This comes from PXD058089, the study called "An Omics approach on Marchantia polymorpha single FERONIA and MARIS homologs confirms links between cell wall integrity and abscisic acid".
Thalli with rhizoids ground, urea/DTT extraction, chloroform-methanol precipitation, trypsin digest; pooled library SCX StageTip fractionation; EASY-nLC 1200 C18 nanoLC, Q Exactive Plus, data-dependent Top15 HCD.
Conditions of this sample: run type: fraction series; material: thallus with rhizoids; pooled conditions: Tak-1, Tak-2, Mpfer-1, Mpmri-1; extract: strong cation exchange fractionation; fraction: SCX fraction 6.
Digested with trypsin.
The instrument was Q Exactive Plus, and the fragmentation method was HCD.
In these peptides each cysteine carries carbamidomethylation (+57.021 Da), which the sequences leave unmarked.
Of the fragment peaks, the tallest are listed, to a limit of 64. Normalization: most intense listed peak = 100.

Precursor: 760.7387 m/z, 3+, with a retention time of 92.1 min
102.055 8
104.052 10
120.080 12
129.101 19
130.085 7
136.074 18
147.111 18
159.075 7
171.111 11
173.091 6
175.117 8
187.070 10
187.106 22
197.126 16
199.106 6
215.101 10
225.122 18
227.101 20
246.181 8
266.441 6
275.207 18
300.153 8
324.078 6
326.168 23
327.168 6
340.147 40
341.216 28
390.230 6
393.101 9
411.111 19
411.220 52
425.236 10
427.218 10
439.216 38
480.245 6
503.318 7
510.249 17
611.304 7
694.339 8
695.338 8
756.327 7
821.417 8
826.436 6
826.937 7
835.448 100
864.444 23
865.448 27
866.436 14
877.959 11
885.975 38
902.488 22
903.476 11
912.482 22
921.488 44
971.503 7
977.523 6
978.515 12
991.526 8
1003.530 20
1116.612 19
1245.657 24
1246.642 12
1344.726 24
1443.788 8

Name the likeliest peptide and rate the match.
[Gln->pyro-Glu]-QLDVATPEVVELTGQDVLDKK
Chance of being right: 0.99
Also possible: none

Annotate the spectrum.
835.448 y15++, 411.220 a4+, 921.488 y17++, 340.147 b3+, 439.216 b4+, 885.975 y16++, 1344.726 y12+, 1245.657 y11+, 326.168 int PEV, 902.488 y8+, 912.482 y17-H2O++, 187.106 y3-NH3++, 1003.530 y9+, 227.101 int PE, 1116.612 y10+, 129.101 y1-H2O+, 147.111 y1+, 275.207 y2+, 225.122 b2+, 510.249 b5+, 197.126 a2+, 171.111 int VA, 427.218 int TPEV, 215.101 int DV, 425.236 int PEVV, 1443.788 y13+, 102.055 immonium E, 130.085 y1-NH3+, 611.304 b6+, 826.937 y15-NH3++, 159.075 int TG, 503.318 y4+, 173.091 int AT, 199.106 int TP, 826.436 y15-H2O++, 390.230 y3+

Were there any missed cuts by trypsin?
Missed sites: 1, after K20.

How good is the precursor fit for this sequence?
Since the calculated m/z is 760.7372, the error works out to +2.0 ppm.

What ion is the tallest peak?
The signal at m/z 835.448 corresponds to y15++, namely the last 15 residues (PEVVELTGQDVLDKK), charge 2+.

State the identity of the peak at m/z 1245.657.
The annotation at m/z 1245.657 is y11+, which stands for the last 11 residues (ELTGQDVLDKK), charge 1+.